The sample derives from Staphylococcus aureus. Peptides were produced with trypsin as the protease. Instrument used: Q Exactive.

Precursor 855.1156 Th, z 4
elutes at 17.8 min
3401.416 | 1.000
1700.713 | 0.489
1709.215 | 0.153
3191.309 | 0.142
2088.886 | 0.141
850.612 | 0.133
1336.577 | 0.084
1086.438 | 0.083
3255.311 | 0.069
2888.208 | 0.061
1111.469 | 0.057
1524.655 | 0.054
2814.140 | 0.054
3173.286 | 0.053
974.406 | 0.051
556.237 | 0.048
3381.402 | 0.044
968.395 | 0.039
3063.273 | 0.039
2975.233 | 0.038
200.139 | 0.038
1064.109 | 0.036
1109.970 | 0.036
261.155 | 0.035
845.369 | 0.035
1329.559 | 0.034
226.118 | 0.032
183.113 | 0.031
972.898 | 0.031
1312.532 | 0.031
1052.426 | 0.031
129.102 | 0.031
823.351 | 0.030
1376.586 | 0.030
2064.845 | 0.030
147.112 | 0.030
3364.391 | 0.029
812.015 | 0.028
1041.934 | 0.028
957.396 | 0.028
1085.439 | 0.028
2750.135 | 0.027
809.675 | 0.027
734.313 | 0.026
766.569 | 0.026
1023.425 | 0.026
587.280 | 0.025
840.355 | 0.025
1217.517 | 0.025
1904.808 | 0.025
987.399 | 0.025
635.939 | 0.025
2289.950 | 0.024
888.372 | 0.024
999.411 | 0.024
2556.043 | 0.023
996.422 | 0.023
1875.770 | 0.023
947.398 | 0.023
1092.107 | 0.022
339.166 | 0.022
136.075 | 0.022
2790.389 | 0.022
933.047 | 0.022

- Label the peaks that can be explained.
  {"y1-H2O": 129.102, "Imm-Y": 136.075, "y1": 147.112, "a2": 200.139, "y2": 261.155, "b3-H2O": 339.166, "y8^2": 556.237, "y4": 587.280, "y6": 845.369, "parent-H2O^4": 850.612, "y22^3": 888.372, "b17^2": 947.398, "b9-NH3": 968.395, "y7": 974.406, "y16^2": 996.422, "y27^3": 1064.109, "y8": 1111.469, "b12-NH3": 1312.532, "b12": 1329.559, "y10": 1336.577, "y12": 1524.655, "parent^2": 1709.215, "b17-H2O": 1875.770, "y15": 1904.808, "b19-NH3": 2064.845, "y17": 2088.886, "b21-NH3": 2289.950, "b23-NH3": 2556.043, "y23": 2750.135, "b25-NH3": 2814.140, "y27-NH3": 3173.286}

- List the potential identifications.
  1) QVESSHSTESQEPSHQDSTPQHEEEYYNK, probability 99%

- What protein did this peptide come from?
  Elastin-binding protein EbpS (ebpS, Q99U09), residues 92 to 120.